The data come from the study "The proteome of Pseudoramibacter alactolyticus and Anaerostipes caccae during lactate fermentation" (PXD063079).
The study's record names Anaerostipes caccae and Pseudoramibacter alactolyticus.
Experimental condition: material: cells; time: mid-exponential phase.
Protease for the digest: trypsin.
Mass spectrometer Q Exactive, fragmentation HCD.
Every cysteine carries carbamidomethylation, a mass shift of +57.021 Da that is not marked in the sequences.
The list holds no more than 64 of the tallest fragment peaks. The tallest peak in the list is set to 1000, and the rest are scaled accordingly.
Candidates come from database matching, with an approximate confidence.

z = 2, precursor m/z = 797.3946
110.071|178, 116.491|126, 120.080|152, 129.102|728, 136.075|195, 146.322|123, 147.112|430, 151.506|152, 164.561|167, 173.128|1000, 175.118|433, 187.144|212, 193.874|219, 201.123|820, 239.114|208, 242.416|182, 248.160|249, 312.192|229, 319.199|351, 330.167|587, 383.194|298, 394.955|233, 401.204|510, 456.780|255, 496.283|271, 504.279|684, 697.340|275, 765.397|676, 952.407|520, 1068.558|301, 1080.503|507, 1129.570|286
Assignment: SIEALKDM[+15.9949]ADGQATK (0.99)
Theoretical neutral mass: 1592.7716 Da; Mass error: +1.9 ppm; Matched intensity: 68%; Taxon: Pseudoramibacter alactolyticus; Neutral mass: 1592.775 Da
Fragment ions: 129.102: y1-H2O, 147.112: y1, 173.128: a2, 201.123: b2, 248.160: y2, 319.199: y3, 330.167: b3, 383.194: b4-H2O, 401.204: b4, 496.283: b5-H2O, 504.279: y5, 697.340: y13++, 765.397: prec-CH4SO++, 952.407: y9, 1080.503: y10